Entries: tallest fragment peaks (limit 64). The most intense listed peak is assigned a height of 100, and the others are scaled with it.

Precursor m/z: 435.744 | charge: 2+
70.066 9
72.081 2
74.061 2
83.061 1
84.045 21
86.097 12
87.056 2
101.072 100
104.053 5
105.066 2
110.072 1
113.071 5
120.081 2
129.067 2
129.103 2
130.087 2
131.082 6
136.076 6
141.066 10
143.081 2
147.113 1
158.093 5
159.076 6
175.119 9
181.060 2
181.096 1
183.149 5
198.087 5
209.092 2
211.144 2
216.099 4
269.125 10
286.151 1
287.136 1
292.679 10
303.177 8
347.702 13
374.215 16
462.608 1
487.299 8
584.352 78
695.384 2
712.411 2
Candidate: ASQPLAGAR [very high]
Molecular formula: C36H63N13O12 | Monoisotopic mass: 869.4719 Da | Order not fixed by the main ion series: A1-S2, G7-A8
Fragment annotation:
175.119  y_1
303.177  y_3
374.215  y_4
487.299  y_5
584.352  y_6
292.679  y_6++
712.411  y_7
159.076  b_2
287.136  b_3
158.093  y_1-NH3
286.151  y_3-NH3
695.384  y_7-NH3
141.066  b_2-H2O
269.125  b_3-H2O
131.082  a_2
129.067  int AG
183.149  int PL-CO
198.087  int SQ-H2O
211.144  int PL
216.099  int SQ
70.066  imm. P
84.045  imm. Q-NH3
86.097  imm. L/I
101.072  imm. Q

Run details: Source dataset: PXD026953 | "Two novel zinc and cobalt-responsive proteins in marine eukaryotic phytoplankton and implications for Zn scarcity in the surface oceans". Conditions of this sample: organism: Thalassiosira pseudonana; strain: CCMP1335; material: whole cells; treatment: zinc added (no cobalt); time: log phase; medium: EDTA-buffered trace metal seawater medium. The enzyme used for digestion was trypsin. Tandem mass spectra were obtained on Q Exactive.